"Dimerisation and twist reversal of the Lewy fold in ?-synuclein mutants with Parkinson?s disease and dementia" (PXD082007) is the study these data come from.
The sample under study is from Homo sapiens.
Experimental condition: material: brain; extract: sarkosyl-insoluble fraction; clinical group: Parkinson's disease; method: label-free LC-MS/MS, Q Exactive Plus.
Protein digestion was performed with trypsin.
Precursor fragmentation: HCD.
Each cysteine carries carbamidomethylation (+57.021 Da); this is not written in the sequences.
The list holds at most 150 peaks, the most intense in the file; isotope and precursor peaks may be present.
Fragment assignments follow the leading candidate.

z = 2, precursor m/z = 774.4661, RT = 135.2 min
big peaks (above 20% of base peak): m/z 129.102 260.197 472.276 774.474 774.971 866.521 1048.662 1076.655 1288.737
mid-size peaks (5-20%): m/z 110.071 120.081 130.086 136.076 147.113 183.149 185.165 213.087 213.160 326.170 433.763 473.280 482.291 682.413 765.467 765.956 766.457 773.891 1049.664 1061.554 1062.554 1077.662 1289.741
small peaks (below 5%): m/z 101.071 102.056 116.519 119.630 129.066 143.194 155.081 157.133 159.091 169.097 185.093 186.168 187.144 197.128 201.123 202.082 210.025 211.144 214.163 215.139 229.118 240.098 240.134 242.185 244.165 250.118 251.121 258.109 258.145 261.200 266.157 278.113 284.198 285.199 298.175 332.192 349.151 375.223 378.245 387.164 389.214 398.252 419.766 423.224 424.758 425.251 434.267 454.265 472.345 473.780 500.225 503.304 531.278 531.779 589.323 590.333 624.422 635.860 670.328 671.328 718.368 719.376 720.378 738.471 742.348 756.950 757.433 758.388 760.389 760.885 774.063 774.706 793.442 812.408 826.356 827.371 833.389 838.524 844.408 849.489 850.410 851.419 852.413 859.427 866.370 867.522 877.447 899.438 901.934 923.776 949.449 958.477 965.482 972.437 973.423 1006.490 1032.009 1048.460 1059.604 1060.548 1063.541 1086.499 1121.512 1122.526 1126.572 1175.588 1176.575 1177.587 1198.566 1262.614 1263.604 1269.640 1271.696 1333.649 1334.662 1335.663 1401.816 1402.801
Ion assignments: [(147.113, "y1"), (260.197, "y2"), (375.223, "y3"), (472.276, "y4"), (682.413, "y6"), (398.252, "b3"), (624.422, "b5"), (866.521, "b7"), (433.763, "b7^2"), (482.291, "b8^2"), (1076.655, "b9"), (1288.737, "b11"), (1401.816, "b12"), (129.102, "y1-H2O"), (130.086, "y1-NH3"), (242.185, "y2-H2O"), (454.265, "y4-H2O"), (793.442, "y7-NH3"), (849.489, "b7-NH3"), (424.758, "b7-H2O^2"), (425.251, "b7-NH3^2"), (101.071, "a1"), (838.524, "a7"), (1048.662, "a9"), (765.467, "p-H2O^2"), (765.956, "p-NH3^2"), (183.149, "int PL-CO"), (185.093, "int PD-CO"), (201.123, "int DL-CO"), (211.144, "int PL"), (213.087, "int PD"), (229.118, "int DL"), (326.170, "int LPD"), (423.224, "int PLPD"), (261.200, "y2 13C"), (434.267, "b7^2 13C"), (473.280, "y4 13C"), (766.457, "p-NH3^2 13C"), (867.522, "b7 13C"), (1049.664, "a9 13C"), (1077.662, "b9 13C"), (1289.741, "b11 13C")]
Peptide matches:
1. QLRLINQPLPDLK	0.99
Modified residues: none
Formula: C70H122N20O19
Calculated monoisotopic mass: 1546.9195 Da
Error: -1.2 ppm
Explained intensity: 49%
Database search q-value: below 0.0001
Source protein: Microtubule-associated protein 2 (MAP2, P11137)
Residues: 1659-1671
Residues the ladder does not order: Q1-R3, N6-Q7